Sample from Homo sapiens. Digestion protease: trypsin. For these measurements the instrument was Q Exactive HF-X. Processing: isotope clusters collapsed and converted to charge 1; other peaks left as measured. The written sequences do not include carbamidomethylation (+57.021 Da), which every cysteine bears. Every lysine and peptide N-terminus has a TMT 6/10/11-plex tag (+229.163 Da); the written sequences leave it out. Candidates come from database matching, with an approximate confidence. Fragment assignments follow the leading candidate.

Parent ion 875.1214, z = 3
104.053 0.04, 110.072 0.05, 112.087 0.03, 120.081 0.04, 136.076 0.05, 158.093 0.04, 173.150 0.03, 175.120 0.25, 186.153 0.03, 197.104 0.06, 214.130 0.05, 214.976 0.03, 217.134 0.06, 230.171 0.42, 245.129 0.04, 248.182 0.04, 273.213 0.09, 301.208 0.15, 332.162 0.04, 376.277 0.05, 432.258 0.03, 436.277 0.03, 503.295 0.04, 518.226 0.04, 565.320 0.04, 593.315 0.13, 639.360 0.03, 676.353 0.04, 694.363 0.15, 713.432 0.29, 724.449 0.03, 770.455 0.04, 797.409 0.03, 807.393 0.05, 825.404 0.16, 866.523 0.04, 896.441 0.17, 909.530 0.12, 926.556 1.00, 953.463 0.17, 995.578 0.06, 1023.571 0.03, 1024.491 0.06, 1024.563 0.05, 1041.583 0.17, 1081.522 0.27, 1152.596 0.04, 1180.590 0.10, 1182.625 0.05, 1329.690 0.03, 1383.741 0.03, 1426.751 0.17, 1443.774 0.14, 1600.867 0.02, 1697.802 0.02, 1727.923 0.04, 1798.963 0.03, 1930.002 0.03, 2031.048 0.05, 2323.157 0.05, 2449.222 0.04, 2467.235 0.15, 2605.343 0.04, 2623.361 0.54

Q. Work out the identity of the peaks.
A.
175.120	y1 +R
432.258	y4 +SGI
503.295	y5 +A
713.432	y7 +PL
926.556	y9 +GR
1041.583	y10 +N(deam)
1443.774	y14
1727.923	y18
1798.963	y19 +A
1930.002	y20 +M
2031.048	y21 +T
2323.157	y23 +YE
301.208	b1 +A
593.315	b3 +YE
694.363	b4 +T
825.404	b5 +M
896.441	b6 +A
953.463	b7 +G
1024.491	b8 +A
1081.522	b9 +G
1180.590	b10 +V
1697.802	b15
158.093	y1-NH3
909.530	y9-NH3
1023.571	y10-H2O
1024.563	y10-NH3
1182.625	y12-NH3
1329.690	y13-NH3
1426.751	y14-NH3
676.353	b4-H2O
807.393	b5-H2O
273.213	a1
436.277	a2
565.320	a3
797.409	a5
1152.596	a10
2623.361	parent
214.130	internal-GR
217.134	internal-PF-CO
245.129	internal-PF
332.162	internal-PFS
518.226	internal-PFSAN(deam)
104.053	immonium M
112.087	immonium R-NH3
120.081	immonium F
136.076	immonium Y
230.171	intact tag

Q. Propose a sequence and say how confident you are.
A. {"AYETMAGAGVPFSAN(deam)GRPLASGIR": "99%"}

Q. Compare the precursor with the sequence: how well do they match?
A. The calculated m/z is 875.1215, so the error is -0.1 ppm.

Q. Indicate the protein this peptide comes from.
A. Metastasis-associated protein MTA2 (MTA2, O94776), residues 561 to 584.

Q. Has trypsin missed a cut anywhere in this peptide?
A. No.

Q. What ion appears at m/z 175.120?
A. What appears at m/z 175.120 is y1, namely the last residue (R), charge 1+.